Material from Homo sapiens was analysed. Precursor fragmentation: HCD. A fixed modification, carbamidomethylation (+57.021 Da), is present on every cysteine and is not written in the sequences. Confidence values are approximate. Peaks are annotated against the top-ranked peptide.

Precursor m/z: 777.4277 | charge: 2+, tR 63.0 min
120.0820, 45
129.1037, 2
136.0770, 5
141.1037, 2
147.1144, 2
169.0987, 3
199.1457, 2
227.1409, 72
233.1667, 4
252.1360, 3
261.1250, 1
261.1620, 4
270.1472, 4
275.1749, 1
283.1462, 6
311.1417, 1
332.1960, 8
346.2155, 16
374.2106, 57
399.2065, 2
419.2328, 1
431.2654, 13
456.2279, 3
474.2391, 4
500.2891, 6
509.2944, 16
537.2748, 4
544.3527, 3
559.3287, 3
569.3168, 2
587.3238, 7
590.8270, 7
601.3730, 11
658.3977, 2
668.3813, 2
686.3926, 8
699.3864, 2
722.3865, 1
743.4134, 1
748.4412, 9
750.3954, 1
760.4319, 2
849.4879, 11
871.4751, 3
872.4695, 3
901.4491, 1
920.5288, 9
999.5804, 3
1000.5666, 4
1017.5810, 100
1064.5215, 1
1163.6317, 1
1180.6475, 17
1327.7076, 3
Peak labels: 120.0820 [Imm-F], 129.1037 [y1-H2O], 136.0770 [Imm-Y], 141.1037 [internal-PA-CO], 147.1144 [y1], 169.0987 [internal-PA], 199.1457 [a2], 227.1409 [b2], 233.1667 [internal-LF-CO], 252.1360 [internal-PAT-H2O], 261.1250 [internal-YP], 261.1620 [internal-LF], 270.1472 [internal-PAT], 275.1749 [y2], 283.1462 [internal-FY-CO], 311.1417 [internal-FY], 332.1960 [y3], 346.2155 [a3], 374.2106 [b3], 419.2328 [internal-TFGI], 431.2654 [y4], 474.2391 [internal-PATFG], 500.2891 [y10-H2O++], 509.2944 [y10++], 537.2748 [b4], 544.3527 [y5], 587.3238 [internal-PATFGI], 590.8270 [y11++], 601.3730 [y6], 748.4412 [y7], 849.4879 [y8], 920.5288 [y9], 999.5804 [y10-H2O], 1017.5810 [y10], 1180.6475 [y11], 1327.7076 [y12]
Best hit: [+42.0106]-ALFYPATFGIVGQK - 0.99
Chemical formula: C76H112N16O19
Calculated monoisotopic mass: 1552.8290 Da
Mass error: +7.6 ppm
Share of listed intensity explained: 92%
Bonds covered: 12 of 13
Order not fixed by the main ion series: A1-L2